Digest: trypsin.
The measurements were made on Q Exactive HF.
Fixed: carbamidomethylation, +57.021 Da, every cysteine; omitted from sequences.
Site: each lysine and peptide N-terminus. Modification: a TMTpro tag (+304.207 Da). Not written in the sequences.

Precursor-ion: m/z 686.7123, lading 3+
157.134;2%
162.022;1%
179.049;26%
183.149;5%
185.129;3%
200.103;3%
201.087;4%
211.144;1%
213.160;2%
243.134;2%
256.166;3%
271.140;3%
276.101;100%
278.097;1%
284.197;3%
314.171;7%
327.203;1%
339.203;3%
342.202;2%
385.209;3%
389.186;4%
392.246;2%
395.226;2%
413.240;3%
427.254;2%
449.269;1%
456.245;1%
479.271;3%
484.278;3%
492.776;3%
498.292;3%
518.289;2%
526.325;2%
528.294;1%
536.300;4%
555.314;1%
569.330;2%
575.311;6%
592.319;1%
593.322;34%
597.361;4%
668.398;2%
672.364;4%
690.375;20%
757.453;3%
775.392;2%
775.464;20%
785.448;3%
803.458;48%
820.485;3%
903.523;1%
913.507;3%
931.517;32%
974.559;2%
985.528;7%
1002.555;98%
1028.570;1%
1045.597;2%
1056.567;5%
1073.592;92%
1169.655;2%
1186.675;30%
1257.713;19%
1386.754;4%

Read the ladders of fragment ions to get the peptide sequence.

The 3+ precursor at m/z 686.7123 corresponds to a neutral mass of 2057.115 Da.

Series: y; read from: C-terminus; start: water plus a proton (19.018):
y1 179.049: +160.031 = C(+57.02)
y2 276.101: +97.052 = P
y3 389.186: +113.085 = L/I
y(n) 1056.567: +667.381 = a gap of unknown composition
Gap from the last y ion to MH+: 1001.56 = a gap of unknown composition

Take a proton (1.007) as the start and read the b series from the N-terminus:
b1 392.246: +391.239 = S with the terminal +304.21
b2 449.269: +57.023 = G
b3 536.300: +87.031 = S
b4 593.322: +57.022 = G
b5 690.375: +97.053 = P
b6 803.458: +113.083 = L/I
b7 931.517: +128.059 = Q
b8 1002.555: +71.038 = A
b9 1073.592: +71.037 = A
b10 1186.675: +113.083 = L/I
b11 1257.713: +71.038 = A
b12 1386.754: +129.041 = E

Joining the ladders at b 1386.754 and y 389.186: 283.19 = a gap of unknown composition

Putting the steps together: SGSGPLQAALAE[283.19]LPC. This is not a full sequence. Leu and Ile weigh the same, so both are written L.

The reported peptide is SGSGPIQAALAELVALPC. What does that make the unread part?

283.19 = LVA (calculated 283.190)
Whole peptide: calculated 2057.115 Da, measured 2057.115.

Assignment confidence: 99%
What each peak is:
AL-CO internal: 157.134
y1: 179.049
PI-CO internal: 183.149
AL internal: 185.129
QA internal: 200.103
AE internal: 201.087
PI internal: 211.144
LV internal: 213.160
EL internal: 243.134
AAL internal: 256.166
QAA internal: 271.140
y2: 276.101
LVA internal: 284.197
LAE internal: 314.171
AALA internal: 327.203
PIQ internal: 339.203
ELV internal: 342.202
ALAE internal: 385.209
y3: 389.186
b1: 392.246
AELV internal: 413.240
LAEL internal: 427.254
b2: 449.269
b3-H2O: 518.289
b3: 536.300
b4-H2O: 575.311
b4: 593.322
b5: 690.375
a6: 775.464
b6-H2O: 785.448
b6: 803.458
a7: 903.523
b7-H2O: 913.507
b7: 931.517
a8: 974.559
b8: 1002.555
a9: 1045.597
y10: 1056.567
b9: 1073.592
b10-NH3: 1169.655
b10: 1186.675
b11: 1257.713
b12: 1386.754